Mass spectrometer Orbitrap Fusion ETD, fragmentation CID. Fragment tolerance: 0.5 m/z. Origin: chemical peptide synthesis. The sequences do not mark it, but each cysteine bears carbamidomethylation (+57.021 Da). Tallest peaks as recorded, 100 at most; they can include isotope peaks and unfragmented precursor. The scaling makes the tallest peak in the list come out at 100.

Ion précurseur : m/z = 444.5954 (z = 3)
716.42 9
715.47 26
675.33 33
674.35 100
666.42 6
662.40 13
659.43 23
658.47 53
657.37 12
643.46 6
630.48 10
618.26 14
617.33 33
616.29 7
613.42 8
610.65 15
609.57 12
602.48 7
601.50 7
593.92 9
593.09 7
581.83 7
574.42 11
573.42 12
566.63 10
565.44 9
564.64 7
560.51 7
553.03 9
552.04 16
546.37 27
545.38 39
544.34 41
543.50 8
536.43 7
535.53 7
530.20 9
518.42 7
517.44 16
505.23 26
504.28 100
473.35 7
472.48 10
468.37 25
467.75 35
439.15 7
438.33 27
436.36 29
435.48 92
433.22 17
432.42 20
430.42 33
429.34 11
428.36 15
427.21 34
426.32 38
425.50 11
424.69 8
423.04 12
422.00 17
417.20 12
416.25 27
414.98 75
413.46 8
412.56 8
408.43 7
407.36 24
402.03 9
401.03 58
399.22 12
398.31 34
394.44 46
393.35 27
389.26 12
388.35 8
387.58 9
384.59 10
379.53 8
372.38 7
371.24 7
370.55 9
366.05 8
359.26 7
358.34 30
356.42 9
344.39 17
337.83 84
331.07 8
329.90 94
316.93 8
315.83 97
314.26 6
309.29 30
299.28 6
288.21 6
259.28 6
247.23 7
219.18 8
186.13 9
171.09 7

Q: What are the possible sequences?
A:
1. GKLVFLGLDNAGK (0.99)

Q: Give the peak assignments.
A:
674.35 → y7
504.28 → y5
329.90 → b6++
337.83 → y7++
414.98 → b8++
658.47 → b6
394.44 → y8++
467.75 → y9++
398.31 → b4
675.33 → y7 13C
617.33 → y6
358.34 → b7++
309.29 → y6++
505.23 → y5 13C
715.47 → b7
659.43 → b6 13C
517.44 → y10++
618.26 → y6 13C
389.26 → y4
399.22 → b4 13C
472.48 → b9++
716.42 → b7 13C
186.13 → b2 or y2-H2O
371.24 → y4-H2O
299.28 → b3

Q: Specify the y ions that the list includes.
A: y4, y5, y6, y7, y8, y9 and y10.

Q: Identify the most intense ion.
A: For m/z 674.35, the assignment is y7: the last 7 residues (GLDNAGK), charge 1+.

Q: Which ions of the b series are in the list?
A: b3, b4, b6, b7, b8 and b9.